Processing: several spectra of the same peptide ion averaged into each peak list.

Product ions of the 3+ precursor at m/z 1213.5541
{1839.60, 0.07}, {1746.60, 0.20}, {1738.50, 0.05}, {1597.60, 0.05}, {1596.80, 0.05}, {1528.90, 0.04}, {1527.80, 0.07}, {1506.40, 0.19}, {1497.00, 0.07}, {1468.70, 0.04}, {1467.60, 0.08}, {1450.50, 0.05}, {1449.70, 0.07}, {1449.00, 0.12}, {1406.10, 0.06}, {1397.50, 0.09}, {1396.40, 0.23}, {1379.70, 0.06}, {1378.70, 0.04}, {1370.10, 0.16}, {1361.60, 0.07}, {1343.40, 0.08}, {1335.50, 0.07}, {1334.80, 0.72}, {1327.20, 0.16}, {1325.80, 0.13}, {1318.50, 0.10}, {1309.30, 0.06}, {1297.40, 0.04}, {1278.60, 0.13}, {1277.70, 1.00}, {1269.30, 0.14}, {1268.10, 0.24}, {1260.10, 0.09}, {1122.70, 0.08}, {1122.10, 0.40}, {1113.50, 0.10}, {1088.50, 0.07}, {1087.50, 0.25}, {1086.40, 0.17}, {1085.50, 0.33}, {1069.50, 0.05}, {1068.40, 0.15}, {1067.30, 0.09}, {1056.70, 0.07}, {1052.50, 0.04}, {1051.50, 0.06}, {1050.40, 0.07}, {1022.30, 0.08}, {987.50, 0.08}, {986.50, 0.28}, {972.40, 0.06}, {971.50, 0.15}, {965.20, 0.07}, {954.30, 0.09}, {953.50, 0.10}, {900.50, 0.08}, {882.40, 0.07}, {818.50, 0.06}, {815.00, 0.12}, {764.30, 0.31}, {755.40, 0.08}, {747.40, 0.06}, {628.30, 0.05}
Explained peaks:
m/z 747.40: y6
m/z 818.50: y7
m/z 986.50: y9
m/z 1087.50: y10
m/z 1527.80: y15
m/z 764.30: y15(2+)
m/z 815.00: y16(2+)
m/z 965.20: y19(2+)
m/z 1122.10: y22(2+)
m/z 1277.70: y25(2+)
m/z 1334.80: y26(2+)
m/z 1370.10: y27(2+)
m/z 1406.10: y28(2+)
m/z 1449.00: y29(2+)
m/z 1506.40: y30(2+)
m/z 628.30: b6
m/z 971.50: b10
m/z 1085.50: b11
m/z 1467.60: b15
m/z 1596.80: b16
m/z 1056.70: b21(2+)
m/z 1327.20: b27(2+)
m/z 1746.60: b35(2+)
m/z 1325.80: y26-H2O(2+)
m/z 882.40: b9-H2O
m/z 953.50: b10-H2O
m/z 1068.40: b11-NH3
m/z 1378.70: b14-H2O
m/z 1379.70: b14-NH3
m/z 900.50: b9 or y18(2+)
m/z 1113.50: y22-NH3(2+) or y22-H2O(2+)
m/z 972.40: b10 M+1
m/z 987.50: y9 M+1
m/z 1088.50: y10 M+1
m/z 1468.70: b15 M+1
m/z 1528.90: y15 M+1
Rank 1: GWGDLVNSAANPDVAENEGNTPSGAQTPAAEEENVK, 99%
Formula: C151H232N44O61
Explained intensity: 70%
Cleavages seen: 17 of 35
Protein: Ribosome-associated protein oga1 (oga1, O42914)
Residues whose order the peaks leave open: G1-V6, P12-V14, E18-N20, P22-Q26, P28-A29, E31-V35

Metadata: Species sampled: Schizosaccharomyces pombe. Ion dissociation was performed by CID. Fragment tolerance: 0.5 m/z.